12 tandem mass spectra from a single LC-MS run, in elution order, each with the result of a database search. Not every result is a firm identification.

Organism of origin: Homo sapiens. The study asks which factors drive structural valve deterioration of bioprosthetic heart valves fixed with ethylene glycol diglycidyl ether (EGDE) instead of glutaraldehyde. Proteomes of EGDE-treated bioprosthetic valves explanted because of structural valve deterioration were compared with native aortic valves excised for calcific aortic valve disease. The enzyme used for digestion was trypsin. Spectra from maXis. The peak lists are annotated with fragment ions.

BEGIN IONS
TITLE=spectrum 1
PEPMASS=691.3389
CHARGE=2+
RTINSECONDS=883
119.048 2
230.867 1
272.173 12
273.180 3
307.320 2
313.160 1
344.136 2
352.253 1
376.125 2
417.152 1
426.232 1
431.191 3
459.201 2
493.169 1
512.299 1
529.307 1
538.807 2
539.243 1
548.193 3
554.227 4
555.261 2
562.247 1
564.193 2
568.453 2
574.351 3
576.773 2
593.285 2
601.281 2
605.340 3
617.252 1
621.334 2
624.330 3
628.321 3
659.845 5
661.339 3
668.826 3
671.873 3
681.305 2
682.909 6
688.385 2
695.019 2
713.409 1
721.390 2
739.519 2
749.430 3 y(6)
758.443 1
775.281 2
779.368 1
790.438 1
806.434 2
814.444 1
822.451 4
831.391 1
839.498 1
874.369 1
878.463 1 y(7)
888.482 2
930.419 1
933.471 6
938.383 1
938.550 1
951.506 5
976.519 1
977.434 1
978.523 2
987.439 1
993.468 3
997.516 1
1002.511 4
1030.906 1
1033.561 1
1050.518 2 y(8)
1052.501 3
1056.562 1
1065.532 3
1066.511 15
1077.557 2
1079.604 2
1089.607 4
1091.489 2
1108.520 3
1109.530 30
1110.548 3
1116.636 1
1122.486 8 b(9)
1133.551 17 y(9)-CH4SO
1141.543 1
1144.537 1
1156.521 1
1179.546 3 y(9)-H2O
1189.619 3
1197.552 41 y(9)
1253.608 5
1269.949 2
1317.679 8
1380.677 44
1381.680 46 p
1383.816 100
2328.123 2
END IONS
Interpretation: ALM[Oxidation]D[Carbamidomethyl]ETMKELK
Estimated confidence: 0.15
Also possible: ALMD[Carbamidomethyl]ETM[Oxidation]KELK 0.15
The site of the modification is ambiguous.

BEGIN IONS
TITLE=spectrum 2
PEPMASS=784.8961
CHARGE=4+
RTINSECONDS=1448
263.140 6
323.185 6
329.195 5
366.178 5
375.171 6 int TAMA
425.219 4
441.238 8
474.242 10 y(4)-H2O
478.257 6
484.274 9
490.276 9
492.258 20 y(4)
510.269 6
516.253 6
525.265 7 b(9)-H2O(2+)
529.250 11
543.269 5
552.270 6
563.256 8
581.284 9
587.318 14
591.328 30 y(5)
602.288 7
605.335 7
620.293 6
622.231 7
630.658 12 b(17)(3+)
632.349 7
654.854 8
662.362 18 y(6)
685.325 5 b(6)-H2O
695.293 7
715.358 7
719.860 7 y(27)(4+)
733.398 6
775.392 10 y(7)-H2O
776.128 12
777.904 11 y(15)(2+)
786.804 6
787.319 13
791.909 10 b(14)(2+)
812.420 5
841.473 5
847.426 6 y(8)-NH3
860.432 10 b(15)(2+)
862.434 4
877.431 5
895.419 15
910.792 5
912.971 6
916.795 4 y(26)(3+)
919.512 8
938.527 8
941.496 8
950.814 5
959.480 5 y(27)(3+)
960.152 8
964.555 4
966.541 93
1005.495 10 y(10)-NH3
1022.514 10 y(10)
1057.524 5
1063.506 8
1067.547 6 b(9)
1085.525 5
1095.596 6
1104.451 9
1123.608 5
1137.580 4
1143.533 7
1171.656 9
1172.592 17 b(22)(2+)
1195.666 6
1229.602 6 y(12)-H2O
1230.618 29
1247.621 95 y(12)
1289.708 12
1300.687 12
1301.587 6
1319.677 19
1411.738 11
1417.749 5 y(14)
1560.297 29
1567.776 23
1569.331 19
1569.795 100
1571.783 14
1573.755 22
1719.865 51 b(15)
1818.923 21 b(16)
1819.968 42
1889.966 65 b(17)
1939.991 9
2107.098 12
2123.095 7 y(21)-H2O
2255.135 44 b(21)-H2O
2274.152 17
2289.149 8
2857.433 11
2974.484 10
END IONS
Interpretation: FLQEQGHRAEATTLHVAPQGTAMAVST[Dehydrated]FR
Estimated confidence: 0.20
Also possible: FLQEQGHRAEATTLHVAPQGTAMAVS[Dehydrated]TFR 0.15
The site of the modification is ambiguous.

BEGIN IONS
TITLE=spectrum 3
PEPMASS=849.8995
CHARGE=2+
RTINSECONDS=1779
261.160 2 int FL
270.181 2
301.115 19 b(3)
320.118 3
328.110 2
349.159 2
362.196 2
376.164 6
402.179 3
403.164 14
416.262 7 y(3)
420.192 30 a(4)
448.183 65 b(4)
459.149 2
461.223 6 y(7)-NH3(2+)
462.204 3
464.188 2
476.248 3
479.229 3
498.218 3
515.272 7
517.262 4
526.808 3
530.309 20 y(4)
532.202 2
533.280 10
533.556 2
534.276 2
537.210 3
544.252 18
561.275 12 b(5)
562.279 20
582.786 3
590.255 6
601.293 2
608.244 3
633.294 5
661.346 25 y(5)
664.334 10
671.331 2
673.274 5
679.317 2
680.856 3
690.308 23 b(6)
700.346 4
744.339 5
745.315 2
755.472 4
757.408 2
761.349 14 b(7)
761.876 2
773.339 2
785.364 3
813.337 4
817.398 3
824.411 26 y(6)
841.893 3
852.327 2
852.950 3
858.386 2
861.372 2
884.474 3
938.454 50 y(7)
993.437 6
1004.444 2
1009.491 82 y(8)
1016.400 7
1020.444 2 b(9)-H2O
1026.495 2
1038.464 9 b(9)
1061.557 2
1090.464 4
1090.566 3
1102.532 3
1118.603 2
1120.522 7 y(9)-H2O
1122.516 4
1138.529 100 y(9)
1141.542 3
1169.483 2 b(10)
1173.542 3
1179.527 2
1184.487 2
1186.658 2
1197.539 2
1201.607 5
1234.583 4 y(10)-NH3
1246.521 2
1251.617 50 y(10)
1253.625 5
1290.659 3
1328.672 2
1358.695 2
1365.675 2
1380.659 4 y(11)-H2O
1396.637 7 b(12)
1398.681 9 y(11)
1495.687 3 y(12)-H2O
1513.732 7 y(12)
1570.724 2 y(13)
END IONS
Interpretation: [Carbamidomethyl]-AGDFLEANYMNLQR
Estimated confidence: 0.90

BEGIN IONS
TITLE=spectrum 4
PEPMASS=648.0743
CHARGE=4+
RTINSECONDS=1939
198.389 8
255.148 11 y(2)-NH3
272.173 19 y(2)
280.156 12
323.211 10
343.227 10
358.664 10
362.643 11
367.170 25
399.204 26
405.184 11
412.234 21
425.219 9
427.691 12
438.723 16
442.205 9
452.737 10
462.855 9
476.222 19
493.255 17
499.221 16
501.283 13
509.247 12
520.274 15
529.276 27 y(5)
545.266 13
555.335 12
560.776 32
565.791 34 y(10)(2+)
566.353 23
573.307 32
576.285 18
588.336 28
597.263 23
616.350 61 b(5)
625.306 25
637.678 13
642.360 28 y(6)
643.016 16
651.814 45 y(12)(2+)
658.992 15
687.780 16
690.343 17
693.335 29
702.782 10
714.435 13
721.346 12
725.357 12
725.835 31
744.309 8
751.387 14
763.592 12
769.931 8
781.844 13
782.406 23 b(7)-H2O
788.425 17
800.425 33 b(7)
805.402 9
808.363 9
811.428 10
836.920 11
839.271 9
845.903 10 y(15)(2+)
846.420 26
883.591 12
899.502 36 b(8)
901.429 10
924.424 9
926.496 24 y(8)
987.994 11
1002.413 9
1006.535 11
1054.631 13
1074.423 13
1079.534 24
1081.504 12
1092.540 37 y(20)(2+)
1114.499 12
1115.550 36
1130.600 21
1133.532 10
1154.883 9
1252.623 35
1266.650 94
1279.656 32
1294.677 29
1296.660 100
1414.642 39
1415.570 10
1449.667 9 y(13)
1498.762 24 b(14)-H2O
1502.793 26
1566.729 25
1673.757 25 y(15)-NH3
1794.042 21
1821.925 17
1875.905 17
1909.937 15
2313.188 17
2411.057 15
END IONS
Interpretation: KYNPIPSVQLM[Oxidation]GN[Deamidated]GFHFLAGEPR
Estimated confidence: 0.90

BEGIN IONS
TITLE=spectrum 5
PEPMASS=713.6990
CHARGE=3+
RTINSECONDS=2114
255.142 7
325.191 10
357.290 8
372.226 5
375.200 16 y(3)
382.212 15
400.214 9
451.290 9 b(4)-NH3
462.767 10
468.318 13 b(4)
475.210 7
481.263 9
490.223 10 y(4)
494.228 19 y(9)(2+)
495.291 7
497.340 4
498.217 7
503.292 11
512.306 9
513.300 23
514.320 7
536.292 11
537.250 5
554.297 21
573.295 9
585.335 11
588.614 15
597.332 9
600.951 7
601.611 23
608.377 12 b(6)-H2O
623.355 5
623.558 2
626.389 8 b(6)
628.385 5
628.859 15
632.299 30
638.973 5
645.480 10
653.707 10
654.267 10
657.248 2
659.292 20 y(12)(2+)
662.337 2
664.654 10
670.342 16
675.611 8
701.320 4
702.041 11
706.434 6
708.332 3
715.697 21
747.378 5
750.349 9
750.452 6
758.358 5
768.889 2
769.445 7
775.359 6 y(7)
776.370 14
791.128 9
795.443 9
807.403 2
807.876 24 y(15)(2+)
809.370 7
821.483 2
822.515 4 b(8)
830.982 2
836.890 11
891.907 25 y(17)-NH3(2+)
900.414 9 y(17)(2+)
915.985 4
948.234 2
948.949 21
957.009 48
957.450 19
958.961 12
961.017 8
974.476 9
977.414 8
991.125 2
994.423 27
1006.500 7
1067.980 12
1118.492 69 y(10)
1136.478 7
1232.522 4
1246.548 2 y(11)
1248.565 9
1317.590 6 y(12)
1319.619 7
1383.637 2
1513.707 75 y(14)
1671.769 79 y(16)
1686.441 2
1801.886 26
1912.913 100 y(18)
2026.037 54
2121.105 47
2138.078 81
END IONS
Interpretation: ILLQGTPVAQMT[Dehydrated]EDAVDAER
Estimated confidence: 0.55
Also possible: ILLQGTPVAQMTE[Dehydrated]DAVDAER 0.30
The site of the modification is ambiguous.

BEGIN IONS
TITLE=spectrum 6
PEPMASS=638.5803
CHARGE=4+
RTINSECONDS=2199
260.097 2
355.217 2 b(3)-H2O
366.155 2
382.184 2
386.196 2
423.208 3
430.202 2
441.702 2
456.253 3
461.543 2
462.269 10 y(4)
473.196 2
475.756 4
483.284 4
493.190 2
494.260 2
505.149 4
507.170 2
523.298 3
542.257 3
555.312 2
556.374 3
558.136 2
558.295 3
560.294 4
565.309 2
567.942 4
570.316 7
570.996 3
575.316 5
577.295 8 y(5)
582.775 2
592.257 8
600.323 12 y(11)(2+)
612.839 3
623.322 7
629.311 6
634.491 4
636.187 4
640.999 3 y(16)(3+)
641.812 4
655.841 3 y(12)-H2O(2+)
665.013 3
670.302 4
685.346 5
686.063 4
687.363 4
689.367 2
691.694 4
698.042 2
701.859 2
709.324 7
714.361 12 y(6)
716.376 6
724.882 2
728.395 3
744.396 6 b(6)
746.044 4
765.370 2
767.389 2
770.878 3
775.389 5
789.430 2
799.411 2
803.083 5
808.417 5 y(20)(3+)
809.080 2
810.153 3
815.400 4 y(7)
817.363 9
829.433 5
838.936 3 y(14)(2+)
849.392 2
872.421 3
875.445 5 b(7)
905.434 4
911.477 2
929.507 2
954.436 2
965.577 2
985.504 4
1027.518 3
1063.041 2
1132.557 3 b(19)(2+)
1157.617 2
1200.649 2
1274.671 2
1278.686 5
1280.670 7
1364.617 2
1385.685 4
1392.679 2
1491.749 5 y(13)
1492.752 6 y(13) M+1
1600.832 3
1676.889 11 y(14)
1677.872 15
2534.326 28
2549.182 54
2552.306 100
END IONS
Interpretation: KMLEEIMK[Carbamidomethyl]YEASILTHDSSIR
Estimated confidence: 0.35

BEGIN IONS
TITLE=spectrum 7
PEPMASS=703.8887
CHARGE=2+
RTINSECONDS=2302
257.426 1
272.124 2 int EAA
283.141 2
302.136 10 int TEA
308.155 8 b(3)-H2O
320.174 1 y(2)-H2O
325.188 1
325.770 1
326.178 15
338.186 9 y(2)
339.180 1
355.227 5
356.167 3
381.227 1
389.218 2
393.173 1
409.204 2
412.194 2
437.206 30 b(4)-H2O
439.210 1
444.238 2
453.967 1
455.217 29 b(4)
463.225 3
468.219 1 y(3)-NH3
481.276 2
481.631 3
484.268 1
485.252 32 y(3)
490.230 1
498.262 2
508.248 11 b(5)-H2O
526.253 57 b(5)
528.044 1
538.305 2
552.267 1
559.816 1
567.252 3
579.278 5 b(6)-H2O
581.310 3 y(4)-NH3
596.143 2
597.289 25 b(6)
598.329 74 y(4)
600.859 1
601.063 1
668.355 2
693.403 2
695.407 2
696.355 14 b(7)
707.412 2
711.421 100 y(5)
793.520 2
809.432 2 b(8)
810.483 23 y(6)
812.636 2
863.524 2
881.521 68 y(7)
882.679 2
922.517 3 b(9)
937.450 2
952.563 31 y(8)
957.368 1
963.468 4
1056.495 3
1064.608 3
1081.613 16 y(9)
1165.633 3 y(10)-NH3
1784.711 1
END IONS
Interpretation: [Glu->pyro-Glu]-EITEAAVLLFYR
Estimated confidence: 0.75

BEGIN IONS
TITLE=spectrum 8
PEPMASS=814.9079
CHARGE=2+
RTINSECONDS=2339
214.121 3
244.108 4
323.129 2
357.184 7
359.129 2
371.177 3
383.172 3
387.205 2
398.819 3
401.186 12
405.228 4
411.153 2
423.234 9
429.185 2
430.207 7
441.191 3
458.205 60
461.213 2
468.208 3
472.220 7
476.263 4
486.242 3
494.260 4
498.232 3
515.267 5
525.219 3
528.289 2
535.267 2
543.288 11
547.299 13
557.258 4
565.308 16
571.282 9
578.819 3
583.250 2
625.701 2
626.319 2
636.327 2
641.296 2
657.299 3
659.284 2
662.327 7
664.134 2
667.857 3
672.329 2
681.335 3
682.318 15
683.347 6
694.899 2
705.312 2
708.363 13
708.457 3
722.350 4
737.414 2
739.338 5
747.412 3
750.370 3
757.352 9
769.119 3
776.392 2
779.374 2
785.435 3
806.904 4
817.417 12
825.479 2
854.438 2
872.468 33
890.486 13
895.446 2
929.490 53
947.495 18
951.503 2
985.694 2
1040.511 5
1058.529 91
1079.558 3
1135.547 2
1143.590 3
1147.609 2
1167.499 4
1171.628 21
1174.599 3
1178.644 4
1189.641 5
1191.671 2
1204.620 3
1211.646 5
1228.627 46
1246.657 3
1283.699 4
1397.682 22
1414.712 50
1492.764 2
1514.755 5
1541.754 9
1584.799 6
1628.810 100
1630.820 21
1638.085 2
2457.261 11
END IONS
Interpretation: unknown

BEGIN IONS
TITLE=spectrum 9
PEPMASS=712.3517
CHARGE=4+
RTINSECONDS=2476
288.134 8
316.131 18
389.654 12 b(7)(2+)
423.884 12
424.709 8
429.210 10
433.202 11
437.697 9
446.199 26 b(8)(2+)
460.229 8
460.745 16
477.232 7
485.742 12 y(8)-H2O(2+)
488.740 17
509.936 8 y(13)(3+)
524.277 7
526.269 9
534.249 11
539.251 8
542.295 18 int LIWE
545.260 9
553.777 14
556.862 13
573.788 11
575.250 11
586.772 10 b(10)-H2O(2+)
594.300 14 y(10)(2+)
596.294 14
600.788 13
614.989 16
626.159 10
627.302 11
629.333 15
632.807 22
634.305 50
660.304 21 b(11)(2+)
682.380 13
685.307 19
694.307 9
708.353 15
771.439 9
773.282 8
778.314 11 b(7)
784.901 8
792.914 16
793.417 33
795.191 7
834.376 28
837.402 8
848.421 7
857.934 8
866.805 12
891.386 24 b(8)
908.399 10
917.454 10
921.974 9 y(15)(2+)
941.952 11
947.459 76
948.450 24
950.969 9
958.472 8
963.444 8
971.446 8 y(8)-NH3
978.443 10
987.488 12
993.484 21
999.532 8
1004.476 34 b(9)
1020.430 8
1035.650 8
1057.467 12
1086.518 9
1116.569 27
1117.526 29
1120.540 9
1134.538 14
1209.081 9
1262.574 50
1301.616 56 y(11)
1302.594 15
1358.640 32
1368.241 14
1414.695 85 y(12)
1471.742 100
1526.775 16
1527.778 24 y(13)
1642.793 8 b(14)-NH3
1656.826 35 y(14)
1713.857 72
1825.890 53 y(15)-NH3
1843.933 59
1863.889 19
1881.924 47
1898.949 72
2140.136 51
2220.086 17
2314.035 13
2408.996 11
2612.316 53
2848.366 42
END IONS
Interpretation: [Carbamidomethyl]-SM[Oxidation]GGKEDLIWELLNQAQEHFGKDK
Estimated confidence: 0.15
Also possible: SM[Oxidation]GGK[Carbamidomethyl]EDLIWELLNQAQEHFGKDK 0.10; SM[Oxidation]GGKED[Carbamidomethyl]LIWELLNQAQEHFGKDK 0.05
The site of the modification is ambiguous.

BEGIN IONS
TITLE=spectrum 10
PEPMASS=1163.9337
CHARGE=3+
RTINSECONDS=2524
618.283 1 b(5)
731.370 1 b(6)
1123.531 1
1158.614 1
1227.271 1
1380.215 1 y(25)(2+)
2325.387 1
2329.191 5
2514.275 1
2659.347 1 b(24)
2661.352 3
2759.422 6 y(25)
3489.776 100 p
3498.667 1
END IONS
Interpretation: DQFNLIVFSTEATQWRPSLVPASAENVN[Deamidated]KAR
Estimated confidence: 0.25
Also possible: DQFNLIVFSTEATQWRPSLVPASAEN[Deamidated]VNKAR 0.25
The site of the modification is ambiguous.

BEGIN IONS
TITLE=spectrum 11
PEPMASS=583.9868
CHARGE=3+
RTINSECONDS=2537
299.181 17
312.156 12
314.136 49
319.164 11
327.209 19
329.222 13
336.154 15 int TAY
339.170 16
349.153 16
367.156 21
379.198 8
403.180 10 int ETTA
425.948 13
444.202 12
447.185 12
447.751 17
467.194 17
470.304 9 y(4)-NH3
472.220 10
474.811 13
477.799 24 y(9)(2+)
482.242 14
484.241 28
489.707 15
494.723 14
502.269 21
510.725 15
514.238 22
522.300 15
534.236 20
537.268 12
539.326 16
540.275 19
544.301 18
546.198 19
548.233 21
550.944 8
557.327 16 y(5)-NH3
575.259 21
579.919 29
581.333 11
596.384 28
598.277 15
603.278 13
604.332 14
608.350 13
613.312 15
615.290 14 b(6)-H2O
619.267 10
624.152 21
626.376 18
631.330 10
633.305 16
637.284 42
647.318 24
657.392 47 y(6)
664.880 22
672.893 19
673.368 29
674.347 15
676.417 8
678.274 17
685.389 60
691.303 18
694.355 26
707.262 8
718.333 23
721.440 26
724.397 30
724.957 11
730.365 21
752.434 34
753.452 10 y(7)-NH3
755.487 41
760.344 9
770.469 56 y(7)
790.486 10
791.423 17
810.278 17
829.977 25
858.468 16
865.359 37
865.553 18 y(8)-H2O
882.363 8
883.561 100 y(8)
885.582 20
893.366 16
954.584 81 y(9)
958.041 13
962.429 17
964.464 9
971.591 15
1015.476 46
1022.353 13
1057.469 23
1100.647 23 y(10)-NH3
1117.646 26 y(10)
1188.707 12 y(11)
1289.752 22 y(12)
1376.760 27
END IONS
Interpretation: MVETTAYALLT[Dehydrated]SLNLK
Estimated confidence: 0.25
Also possible: MVETTAYALLTS[Dehydrated]LNLK 0.15
The site of the modification is ambiguous.

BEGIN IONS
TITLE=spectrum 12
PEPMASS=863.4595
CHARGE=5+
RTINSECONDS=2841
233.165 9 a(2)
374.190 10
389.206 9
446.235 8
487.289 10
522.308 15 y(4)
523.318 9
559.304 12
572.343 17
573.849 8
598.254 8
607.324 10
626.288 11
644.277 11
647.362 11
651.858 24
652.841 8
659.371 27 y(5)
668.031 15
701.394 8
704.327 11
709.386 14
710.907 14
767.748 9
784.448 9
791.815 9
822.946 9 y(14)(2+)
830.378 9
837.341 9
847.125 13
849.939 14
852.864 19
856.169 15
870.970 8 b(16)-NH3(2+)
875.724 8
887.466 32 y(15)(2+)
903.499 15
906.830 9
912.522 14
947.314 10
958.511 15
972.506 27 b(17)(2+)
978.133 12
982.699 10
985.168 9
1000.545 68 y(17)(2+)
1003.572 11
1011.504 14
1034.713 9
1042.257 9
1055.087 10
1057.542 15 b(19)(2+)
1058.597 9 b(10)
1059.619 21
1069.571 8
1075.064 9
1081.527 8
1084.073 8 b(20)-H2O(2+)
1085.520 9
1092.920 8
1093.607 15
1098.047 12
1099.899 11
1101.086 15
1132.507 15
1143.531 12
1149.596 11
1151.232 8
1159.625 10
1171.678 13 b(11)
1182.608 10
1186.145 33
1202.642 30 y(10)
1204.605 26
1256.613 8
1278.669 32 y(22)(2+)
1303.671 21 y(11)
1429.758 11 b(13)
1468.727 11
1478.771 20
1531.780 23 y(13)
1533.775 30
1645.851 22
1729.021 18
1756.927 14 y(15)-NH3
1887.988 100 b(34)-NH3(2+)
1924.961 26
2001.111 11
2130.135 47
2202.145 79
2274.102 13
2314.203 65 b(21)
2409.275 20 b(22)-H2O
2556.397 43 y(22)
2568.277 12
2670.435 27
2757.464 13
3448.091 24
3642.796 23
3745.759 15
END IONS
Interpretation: LFLKDN[Deamidated]GLVGIEEQSLWGLAELLELDLTSNQLTHLPHR
Estimated confidence: 0.80